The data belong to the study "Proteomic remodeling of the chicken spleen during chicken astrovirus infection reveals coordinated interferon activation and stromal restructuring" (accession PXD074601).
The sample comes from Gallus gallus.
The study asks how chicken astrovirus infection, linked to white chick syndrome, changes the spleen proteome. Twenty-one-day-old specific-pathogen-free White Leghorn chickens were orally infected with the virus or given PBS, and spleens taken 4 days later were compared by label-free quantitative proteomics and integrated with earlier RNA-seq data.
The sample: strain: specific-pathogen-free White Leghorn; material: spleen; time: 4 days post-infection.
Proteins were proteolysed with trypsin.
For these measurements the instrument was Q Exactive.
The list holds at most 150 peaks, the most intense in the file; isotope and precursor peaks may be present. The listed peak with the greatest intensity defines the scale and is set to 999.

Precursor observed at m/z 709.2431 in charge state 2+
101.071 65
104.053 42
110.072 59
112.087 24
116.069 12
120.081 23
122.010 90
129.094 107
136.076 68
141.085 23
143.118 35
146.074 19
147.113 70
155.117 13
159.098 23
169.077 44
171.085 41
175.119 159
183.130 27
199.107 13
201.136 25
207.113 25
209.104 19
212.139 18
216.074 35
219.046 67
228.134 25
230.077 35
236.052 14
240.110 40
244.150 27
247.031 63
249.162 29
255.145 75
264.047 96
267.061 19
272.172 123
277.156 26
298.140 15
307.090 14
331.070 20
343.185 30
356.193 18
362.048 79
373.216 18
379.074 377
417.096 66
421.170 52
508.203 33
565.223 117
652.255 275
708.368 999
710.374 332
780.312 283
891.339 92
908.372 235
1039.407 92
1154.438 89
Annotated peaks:
* 101.071 = imm(Q)
* 104.053 = imm(M)
* 112.087 = imm(R-NH3)
* 122.010 = a1
* 175.119 = y1
* 230.077 = internal ND
* 236.052 = a2
* 255.145 = y2-NH3
* 264.047 = b2
* 272.172 = y2
* 362.048 = b3-NH3
* 379.074 = b3
* 421.170 = y3
* 508.203 = y4
* 565.223 = y5
* 652.255 = y6
* 780.312 = y7
* 891.339 = y8-NH3
* 908.372 = y8
* 1039.407 = y9
* 1154.438 = y10
Suggested sequence: C(mmts)NDMQQSGSC(mmts)PR - 99%
Monoisotopic mass: 1416.4713 Da
Explained intensity: 49%
From protein: Unk zinc finger (UNK, F1P3C2)
Taxon: Gallus gallus
Residues whose order the peaks leave open: C1-N2